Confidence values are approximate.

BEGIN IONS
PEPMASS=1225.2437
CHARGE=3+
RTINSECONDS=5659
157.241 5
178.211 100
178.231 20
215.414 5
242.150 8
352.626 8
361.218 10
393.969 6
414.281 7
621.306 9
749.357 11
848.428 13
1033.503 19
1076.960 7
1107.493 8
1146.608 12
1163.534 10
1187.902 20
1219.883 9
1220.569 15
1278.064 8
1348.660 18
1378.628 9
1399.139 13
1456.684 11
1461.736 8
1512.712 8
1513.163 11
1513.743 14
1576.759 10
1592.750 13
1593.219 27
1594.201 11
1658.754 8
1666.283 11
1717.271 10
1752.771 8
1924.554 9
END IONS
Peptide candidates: {"GLATFC[+57.0215]LDK[+114.0429]DALRDEYDDLSDLNAVQMESVR": 0.90}
Precursor mass error: +1.5 ppm; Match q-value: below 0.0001; Protein match: Membrane-associated progesterone receptor component 2 (PGRMC2, O15173); Organism: Homo sapiens; Order not shown by the fragments: G1-A3, F5-C6, L7-D17, S20-D21, N23-A24, S29-R31
Ion assignments:
b3 242.15
y3 361.22
y5 621.31
y6 749.36
y7 848.43
y9 1033.50
y10 1146.61
b19++ 1163.53
y12 1348.66
y13 1461.74
y25++ 1512.71
y14 1576.76
b27++ 1592.75
y27++ 1666.28

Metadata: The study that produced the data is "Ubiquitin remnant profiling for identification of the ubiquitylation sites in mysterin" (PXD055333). Organism of origin: Homo sapiens. enzyme=trypsin. Acquisition details: instrument Orbitrap Fusion Lumos, fragmentation HCD.